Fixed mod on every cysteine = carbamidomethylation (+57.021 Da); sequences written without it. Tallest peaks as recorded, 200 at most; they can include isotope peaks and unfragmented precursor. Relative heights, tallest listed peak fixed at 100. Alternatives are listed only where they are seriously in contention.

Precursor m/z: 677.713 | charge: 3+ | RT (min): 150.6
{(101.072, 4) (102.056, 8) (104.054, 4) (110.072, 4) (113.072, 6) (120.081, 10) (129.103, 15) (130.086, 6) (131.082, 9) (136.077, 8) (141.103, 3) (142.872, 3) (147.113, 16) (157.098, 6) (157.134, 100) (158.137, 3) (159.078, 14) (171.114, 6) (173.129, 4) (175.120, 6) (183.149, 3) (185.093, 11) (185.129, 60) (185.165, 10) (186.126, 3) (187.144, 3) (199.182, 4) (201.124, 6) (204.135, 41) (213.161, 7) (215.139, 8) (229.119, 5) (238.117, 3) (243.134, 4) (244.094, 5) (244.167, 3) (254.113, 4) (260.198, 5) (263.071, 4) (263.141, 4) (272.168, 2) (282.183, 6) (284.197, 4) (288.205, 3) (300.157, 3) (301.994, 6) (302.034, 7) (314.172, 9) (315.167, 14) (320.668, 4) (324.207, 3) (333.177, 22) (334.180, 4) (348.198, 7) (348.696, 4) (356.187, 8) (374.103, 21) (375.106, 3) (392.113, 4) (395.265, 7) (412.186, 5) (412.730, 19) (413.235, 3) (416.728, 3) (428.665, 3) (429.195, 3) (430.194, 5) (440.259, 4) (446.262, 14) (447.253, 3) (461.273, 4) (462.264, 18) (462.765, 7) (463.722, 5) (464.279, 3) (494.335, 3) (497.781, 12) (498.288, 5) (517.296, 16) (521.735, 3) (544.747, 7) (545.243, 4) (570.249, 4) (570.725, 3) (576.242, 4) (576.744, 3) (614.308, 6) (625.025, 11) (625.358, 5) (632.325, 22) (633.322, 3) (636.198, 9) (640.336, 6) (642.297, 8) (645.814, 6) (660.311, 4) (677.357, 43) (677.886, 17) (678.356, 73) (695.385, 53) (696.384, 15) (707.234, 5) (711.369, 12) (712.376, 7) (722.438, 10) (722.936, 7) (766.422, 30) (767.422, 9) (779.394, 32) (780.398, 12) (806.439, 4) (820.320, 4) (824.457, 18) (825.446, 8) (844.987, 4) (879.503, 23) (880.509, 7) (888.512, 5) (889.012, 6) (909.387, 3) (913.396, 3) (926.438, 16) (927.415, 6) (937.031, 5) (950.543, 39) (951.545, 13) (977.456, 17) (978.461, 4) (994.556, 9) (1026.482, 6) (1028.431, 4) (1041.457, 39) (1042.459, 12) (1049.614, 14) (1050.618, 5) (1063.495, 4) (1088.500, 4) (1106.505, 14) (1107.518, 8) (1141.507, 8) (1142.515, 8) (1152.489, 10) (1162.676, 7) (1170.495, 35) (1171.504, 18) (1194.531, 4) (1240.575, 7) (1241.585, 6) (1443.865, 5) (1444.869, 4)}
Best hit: GTPSSSAPLALVALAPHSVQK - firm, 99%
Monoisotopic mass: 2030.1160 Da; Matched intensity: 26%; Backbone bonds with an ion: 12 of 20; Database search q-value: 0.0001; From protein: Nascent polypeptide-associated complex subunit alpha, muscle-specific form (NACA, E9PAV3); Precursor neutral mass: 2030.117 Da; Order not fixed by the main ion series: G1-T2, S6-A7, P8-L11, P16-H17, S18-Q20
Annotation:
m/z 147.113: y1
m/z 461.273: y4
m/z 695.385: y6
m/z 348.198: y6++
m/z 766.422: y7
m/z 879.503: y8
m/z 440.259: y8++
m/z 950.543: y9
m/z 1049.614: y10
m/z 1443.865: y14
m/z 722.438: y14++
m/z 844.987: y17++
m/z 888.512: y18++
m/z 937.031: y19++
m/z 625.025: y19+++
m/z 159.078: b2
m/z 430.194: b5
m/z 129.103: y1-H2O
m/z 130.086: y1-NH3
m/z 238.117: b3-H2O
m/z 412.186: b5-H2O
m/z 570.249: b7-H2O
m/z 131.082: a2
m/z 282.183: internal APL
m/z 284.197: internal ALV
m/z 315.167: internal SVQ
m/z 395.265: internal PLAL
m/z 494.335: internal PLALV
m/z 101.072: Imm-Q
m/z 110.072: Imm-H
m/z 348.696: y6++ isotope
m/z 625.358: y19+++ isotope
m/z 696.384: y6 isotope
m/z 722.936: y14++ isotope
m/z 767.422: y7 isotope
m/z 880.509: y8 isotope
m/z 889.012: y18++ isotope
m/z 951.545: y9 isotope
m/z 1050.618: y10 isotope
m/z 1444.869: y14 isotope
Likely interfering peptide: ALEDM[+15.9949]FDALEGK (2+), giving b2 185.129, y2 204.135, b3 314.172, y3 333.177, y4 446.262, y5 517.296, y6 632.325, y7 779.394, y9 1041.457, y10 1170.495

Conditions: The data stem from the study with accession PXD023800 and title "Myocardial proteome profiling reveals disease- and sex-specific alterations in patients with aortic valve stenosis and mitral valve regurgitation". Biological source: Homo sapiens. Sample conditions: run type: pooled QC; method: Q Exactive HF-X, label-free data-dependent acquisition, unfractionated. The proteins underwent trypsin digestion. Peptide fragmentation: HCD.